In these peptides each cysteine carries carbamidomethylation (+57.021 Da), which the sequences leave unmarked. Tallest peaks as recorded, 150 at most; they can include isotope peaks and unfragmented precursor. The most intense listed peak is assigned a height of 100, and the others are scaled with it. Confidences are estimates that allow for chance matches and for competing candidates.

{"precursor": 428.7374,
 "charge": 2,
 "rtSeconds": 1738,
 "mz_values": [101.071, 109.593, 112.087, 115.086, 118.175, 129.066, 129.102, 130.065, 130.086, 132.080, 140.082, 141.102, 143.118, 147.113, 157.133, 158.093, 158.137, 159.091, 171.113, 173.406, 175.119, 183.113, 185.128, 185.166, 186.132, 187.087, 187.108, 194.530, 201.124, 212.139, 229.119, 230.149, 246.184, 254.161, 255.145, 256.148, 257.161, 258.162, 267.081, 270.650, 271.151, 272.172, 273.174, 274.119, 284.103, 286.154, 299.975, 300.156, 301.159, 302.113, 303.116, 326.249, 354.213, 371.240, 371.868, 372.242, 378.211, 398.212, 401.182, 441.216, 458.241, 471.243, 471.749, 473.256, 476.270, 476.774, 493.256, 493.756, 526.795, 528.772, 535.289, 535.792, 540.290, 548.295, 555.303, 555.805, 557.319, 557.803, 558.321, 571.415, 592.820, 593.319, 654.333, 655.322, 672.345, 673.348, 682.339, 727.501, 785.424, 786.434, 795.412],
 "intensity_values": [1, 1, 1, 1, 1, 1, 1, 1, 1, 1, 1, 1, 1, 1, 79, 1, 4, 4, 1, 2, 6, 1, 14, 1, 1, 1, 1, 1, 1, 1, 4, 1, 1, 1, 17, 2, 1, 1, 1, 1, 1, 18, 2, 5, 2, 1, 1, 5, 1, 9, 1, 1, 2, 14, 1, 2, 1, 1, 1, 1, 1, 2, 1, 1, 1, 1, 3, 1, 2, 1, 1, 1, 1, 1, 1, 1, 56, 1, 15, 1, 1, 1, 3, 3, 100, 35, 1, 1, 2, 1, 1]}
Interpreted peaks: 112.087: imm(R-NH3) | 157.133: a2 | 158.093: y1-NH3 | 158.137: a2 iso1 | 159.091: imm(W) | 175.119: y1 | 185.128: b2 | 186.132: b2 iso1 | 201.124: int. ID-CO | 229.119: int. ID | 254.161: y2-H2O | 255.145: y2-NH3 | 256.148: y2-NH3 iso1 | 258.162: int. WV-CO | 270.650: y4-NH3²⁺ | 271.151: y4-NH3²⁺ iso1 | 272.172: y2 | 273.174: y2 iso1 | 274.119: int. DW-CO | 286.154: int. WV | 300.156: b3 | 301.159: b3 iso1 | 302.113: int. DW | 303.116: int. DW iso1 | 354.213: y3-NH3 | 371.240: y3 | 372.242: y3 iso1 | 401.182: int. DWV | 540.290: y4-NH3 | 557.319: y4 | 558.321: y4 iso1 | 654.333: y5-H2O | 655.322: y5-NH3 | 672.345: y5 | 673.348: y5 iso1 | 785.424: y6 | 786.434: y6 iso1
Peptide call: AIDWVPR [near certain, 99%]
Calculated monoisotopic mass: 855.4603 Da | Intensity explained: 90% | Backbone bonds with an ion: 6 of 6 | Measured neutral mass: 855.460 Da

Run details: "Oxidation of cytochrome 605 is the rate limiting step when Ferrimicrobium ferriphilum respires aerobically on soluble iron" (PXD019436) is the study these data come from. Sample species: Ferrimicrobium acidiphilum DSM 19497. Experimental condition: strain: DSM 19497; material: cells. The proteins underwent trypsin digestion. Acquisition: HCD on Orbitrap Fusion.